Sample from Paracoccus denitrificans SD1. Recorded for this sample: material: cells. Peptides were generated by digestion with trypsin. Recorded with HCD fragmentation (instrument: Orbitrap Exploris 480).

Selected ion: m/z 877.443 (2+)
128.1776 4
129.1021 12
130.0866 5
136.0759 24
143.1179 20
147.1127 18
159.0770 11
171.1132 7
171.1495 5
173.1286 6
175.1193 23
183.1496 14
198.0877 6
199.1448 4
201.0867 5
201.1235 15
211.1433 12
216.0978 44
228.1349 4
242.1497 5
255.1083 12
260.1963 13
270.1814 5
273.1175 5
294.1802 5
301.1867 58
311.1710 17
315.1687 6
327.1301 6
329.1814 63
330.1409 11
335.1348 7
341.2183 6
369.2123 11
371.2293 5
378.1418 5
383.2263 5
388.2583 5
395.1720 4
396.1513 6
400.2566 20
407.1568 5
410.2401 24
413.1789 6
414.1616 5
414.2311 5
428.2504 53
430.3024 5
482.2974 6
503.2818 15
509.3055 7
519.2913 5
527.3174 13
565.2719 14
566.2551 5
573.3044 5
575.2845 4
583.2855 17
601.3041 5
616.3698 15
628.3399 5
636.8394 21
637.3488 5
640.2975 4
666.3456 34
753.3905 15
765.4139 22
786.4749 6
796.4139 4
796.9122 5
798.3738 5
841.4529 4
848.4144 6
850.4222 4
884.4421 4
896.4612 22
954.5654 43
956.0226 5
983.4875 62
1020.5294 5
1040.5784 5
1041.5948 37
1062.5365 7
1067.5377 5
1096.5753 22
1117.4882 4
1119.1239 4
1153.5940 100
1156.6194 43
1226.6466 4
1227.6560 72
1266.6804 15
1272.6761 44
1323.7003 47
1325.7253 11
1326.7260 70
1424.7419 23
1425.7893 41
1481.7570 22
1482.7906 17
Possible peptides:
1. GSQGTGLGLSMVYDQIK [99%]
Formula: C75H124N20O26S
Theoretical neutral mass: 1752.8716 Da
Intensity explained: 35%
Bond coverage: 14 of 16
From protein: histidine kinase (Pden_0047, A1AY20)
Location: 473-489
Neutral mass: 1752.871 Da
Residues the ladder does not order: G1-Q3
Peak assignments:
y1-H2O 129.1021
y1-NH3 130.0866
imm Y 136.0759
y1 147.1127
GLG internal 228.1349
b3-H2O 255.1083
y2 260.1963
b3 273.1175
b4 330.1409
GLGL internal 341.2183
y3-NH3 371.2293
y3 388.2583
YDQ internal 407.1568
b5-H2O 413.1789
b5-NH3 414.1616
y4 503.2818
b7-H2O 583.2855
b7 601.3041
b8-H2O 640.2975
y5 666.3456
b9-H2O 753.3905
y6 765.4139
y15-H2O 2+ 796.4139
y15-NH3 2+ 796.9122
y7 896.4612
y8 983.4875
y9 1096.5753
y10 1153.5940
y11 1266.6804
y12 1323.7003
y13 1424.7419
y14 1481.7570
Probably co-isolated: SAGIVVADSPAGLGEAVLK, 2+, precursor 877.49. Ions: b2 159.0770, b3 216.0978, b4 329.1814, b5 428.2504, y4 430.3024, b6 527.3174, y6 616.3698, y8 786.4749, y10 954.5654, y11 1041.5948, y12 1156.6194, y13 1227.6560, y14 1326.7260, y15 1425.7893